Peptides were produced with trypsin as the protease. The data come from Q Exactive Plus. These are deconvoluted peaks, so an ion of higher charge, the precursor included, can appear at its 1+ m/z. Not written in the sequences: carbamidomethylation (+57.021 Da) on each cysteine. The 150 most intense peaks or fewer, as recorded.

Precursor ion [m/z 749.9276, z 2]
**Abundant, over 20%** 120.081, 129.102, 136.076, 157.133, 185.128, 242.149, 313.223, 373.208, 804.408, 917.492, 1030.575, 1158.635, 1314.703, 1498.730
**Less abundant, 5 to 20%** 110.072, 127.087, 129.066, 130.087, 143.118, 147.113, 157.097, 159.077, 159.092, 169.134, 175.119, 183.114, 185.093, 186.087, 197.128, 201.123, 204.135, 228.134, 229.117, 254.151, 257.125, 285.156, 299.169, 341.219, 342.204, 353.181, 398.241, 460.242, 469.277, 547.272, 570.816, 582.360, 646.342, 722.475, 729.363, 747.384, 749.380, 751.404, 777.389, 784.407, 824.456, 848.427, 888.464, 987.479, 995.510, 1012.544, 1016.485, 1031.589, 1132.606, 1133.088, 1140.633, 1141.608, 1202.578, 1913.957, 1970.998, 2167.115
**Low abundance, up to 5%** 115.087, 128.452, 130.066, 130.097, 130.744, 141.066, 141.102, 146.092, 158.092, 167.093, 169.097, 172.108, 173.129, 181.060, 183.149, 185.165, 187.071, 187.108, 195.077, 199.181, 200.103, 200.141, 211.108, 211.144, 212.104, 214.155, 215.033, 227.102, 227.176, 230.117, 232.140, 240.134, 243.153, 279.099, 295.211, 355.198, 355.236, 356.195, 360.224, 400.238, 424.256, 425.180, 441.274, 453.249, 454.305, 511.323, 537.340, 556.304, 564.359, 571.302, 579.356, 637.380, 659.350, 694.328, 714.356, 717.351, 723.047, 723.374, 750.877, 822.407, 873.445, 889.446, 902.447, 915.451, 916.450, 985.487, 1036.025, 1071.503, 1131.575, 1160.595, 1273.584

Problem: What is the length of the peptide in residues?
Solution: Its length is 15 residues.

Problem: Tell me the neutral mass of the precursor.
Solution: The expression (m/z − 1.00728) × 2 evaluates to 1497.841 Da.

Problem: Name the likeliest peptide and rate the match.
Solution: ALGVQLIGTVSSPEK
Match confidence: 99%

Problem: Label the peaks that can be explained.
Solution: 147.11 y(1), 373.21 y(3), 460.24 y(4), 547.27 y(5), 646.34 y(6), 747.38 y(7), 804.41 y(8), 917.49 y(9), 1030.58 y(10), 1158.64 y(11), 185.13 b(2), 242.15 b(3), 341.22 b(4), 469.28 b(5), 582.36 b(6), 129.10 y(1)-H2O, 130.09 y(1)-NH3, 355.20 y(3)-H2O, 1140.63 y(11)-H2O, 1141.61 y(11)-NH3, 570.82 y(11)-H2O^2+, 571.30 y(11)-NH3^2+, 157.13 a(2), 214.16 a(3), 313.22 a(4), 141.07 int GT-H2O, 157.10 int GV, 159.08 int GT, 169.10 int VS-H2O, 173.13 int TV-CO, 183.11 int TV-H2O, 185.09 int SP, 187.11 int VS, 199.18 int LI-CO, 200.14 int VQ-CO, 201.12 int TV, 227.10 int PE, 227.18 int LI, 228.13 int VQ, 285.16 int GVQ, 355.24 int QLI, 398.24 int LGVQ, 454.31 int VQLI, 243.15 b(3) isotope

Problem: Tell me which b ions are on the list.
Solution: b2, b3, b4, b5 and b6.